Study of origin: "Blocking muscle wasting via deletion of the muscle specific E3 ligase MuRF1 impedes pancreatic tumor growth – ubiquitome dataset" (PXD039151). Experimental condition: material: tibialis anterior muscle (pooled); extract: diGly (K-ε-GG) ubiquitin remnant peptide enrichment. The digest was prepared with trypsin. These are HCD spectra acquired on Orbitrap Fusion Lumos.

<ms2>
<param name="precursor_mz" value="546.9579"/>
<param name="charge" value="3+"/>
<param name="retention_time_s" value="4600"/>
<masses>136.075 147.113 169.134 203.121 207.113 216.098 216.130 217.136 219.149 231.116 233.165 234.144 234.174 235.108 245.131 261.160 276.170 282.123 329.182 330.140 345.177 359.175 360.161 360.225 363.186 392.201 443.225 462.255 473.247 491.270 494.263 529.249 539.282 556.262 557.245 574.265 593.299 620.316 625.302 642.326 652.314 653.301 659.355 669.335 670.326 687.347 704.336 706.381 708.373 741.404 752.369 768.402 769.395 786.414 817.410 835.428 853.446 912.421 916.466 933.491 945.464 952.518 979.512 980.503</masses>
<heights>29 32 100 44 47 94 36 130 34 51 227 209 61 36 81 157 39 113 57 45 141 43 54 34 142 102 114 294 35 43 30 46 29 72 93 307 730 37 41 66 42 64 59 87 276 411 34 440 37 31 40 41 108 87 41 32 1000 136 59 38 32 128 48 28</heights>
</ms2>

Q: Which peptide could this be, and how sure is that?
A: LMNTNLVFIMVESK, 0.99

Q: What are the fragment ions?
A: y1 = 147.113 | internal MV-CO = 203.121 | internal NT = 216.098 | y2-H2O = 216.130 | a2 = 217.136 | internal MV = 231.116 | internal FI-CO = 233.165 | y2 = 234.144 | b2 = 245.131 | internal FI = 261.160 | internal TNL = 329.182 | internal NTN = 330.140 | y3-H2O = 345.177 | b3 = 359.175 | internal MVE = 360.161 | internal LVF = 360.225 | y3 = 363.186 | internal FIM = 392.201 | internal NTNL = 443.225 | y4 = 462.255 | internal VFIM = 491.270 | b5-H2O = 556.262 | b5-NH3 = 557.245 | b5 = 574.265 | y5 = 593.299 | a6 = 659.355 | b6-H2O = 669.335 | b6-NH3 = 670.326 | b6 = 687.347 | y6 = 706.381 | b7-H2O = 768.402 | b7-NH3 = 769.395 | b7 = 786.414 | y7-H2O = 835.428 | y7 = 853.446 | b8-NH3 = 916.466 | b8 = 933.491 | y8 = 952.518

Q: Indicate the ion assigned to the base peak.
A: m/z: 853.446 | Ion: y7 | Description: the last 7 residues (FIMVESK), charge 1+

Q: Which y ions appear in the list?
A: y1, y2, y3, y4, y5, y6, y7 and y8.

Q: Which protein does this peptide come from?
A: Voltage-dependent calcium channel subunit alpha-2/delta-1 (Cacna2d1, O08532), residues 1008 to 1021.

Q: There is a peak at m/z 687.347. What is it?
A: At m/z 687.347 the ion is b6, which denotes the first 6 residues (LMNTNL), charge 1+.